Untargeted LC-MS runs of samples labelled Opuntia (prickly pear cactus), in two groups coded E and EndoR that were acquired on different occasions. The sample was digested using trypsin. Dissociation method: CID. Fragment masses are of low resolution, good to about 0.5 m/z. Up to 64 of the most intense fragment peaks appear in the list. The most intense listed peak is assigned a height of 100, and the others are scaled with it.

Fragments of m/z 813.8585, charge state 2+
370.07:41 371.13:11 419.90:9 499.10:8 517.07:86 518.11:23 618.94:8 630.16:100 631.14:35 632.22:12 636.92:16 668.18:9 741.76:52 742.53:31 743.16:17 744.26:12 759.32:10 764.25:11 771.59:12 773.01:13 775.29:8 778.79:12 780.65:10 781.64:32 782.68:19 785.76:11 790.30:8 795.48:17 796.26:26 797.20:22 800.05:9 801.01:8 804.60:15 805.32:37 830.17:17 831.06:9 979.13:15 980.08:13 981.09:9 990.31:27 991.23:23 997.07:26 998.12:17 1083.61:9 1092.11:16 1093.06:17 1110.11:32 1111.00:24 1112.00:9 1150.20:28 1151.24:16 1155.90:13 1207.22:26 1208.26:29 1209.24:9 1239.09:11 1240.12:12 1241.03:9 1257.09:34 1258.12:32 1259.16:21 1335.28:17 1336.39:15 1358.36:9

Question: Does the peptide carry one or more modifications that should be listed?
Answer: Yes. What should be reported: oxidation on M3, carbamidomethylation on C6 and carbamidomethylation on C7.

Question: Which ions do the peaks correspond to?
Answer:
370.07  y3
517.07  y4
630.16  y5
743.16  y6
830.17  y7
990.31  y8
1150.20  y9
1207.22  y10
1335.28  y11
668.18  y11++
741.76  y12++
419.90  b4
636.92  b6
997.07  b9
1110.11  b10
1257.09  b11
1358.36  b12
618.94  b6-H2O
979.13  b9-H2O
1092.11  b10-H2O
1093.06  b10-NH3
1240.12  b11-NH3
804.60  prec-H2O++
371.13  y3 isotope
518.11  y4 isotope
631.14  y5 isotope
831.06  y7 isotope
998.12  b9 isotope
1111.00  b10 isotope
1151.24  y9 isotope
1241.03  b11-NH3 isotope
1258.12  b11 isotope
1336.39  y11 isotope

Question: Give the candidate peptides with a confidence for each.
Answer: GSM[Oxidation]QGC[Carbamidomethyl]C[Carbamidomethyl]SILFTLH (99%)

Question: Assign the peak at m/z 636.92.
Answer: m/z 636.92 is identified as b6, representing the first 6 residues (GSMQGC), charge 1+.